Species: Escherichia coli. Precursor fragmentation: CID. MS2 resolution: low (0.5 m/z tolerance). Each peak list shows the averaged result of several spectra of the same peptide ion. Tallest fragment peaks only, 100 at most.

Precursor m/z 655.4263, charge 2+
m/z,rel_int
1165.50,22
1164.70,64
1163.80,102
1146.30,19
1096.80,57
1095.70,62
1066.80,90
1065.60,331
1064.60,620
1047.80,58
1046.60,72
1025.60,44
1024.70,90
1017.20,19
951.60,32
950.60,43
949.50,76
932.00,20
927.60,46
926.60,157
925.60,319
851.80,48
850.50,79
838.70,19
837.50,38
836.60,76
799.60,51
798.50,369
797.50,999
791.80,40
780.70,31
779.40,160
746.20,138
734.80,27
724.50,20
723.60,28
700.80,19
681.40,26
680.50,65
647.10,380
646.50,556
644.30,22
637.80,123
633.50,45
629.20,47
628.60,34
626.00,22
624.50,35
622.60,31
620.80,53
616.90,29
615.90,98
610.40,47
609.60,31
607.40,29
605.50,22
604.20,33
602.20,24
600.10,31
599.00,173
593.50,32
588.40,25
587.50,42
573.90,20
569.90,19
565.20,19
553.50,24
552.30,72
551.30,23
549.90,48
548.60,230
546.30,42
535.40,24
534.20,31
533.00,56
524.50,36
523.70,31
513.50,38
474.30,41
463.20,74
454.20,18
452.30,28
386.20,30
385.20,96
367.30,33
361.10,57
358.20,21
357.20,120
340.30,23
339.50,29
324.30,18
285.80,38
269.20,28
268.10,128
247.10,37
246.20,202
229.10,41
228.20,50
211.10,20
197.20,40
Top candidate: LTAVKPIIIDVK
Chance of being right: 99%
Formula: C62H112N14O16
Bonds covered: 10 of 11
Taxon: Escherichia coli
What each peak is: {"797.50": "y7", "1064.60": "b10", "646.50": "parent-18^2+", "798.50": "y7 isotope", "1065.60": "b10 isotope", "925.60": "y8", "548.60": "y10^2+", "246.20": "y2", "599.00": "y11^2+", "779.40": "y7-18", "926.60": "y8 isotope", "268.10": "b3-18", "357.20": "a4", "1163.80": "b11", "385.20": "b4", "1024.70": "y9", "836.60": "b8", "1046.60": "b10-18", "1164.70": "b11 isotope", "1095.70": "y10", "228.20": "y2-18", "610.40": "b6", "1025.60": "y9 isotope", "587.50": "y5", "474.30": "y4", "197.20": "b2-18", "837.50": "b8 isotope", "367.30": "b4-18", "386.20": "b4 isotope", "723.60": "b7"}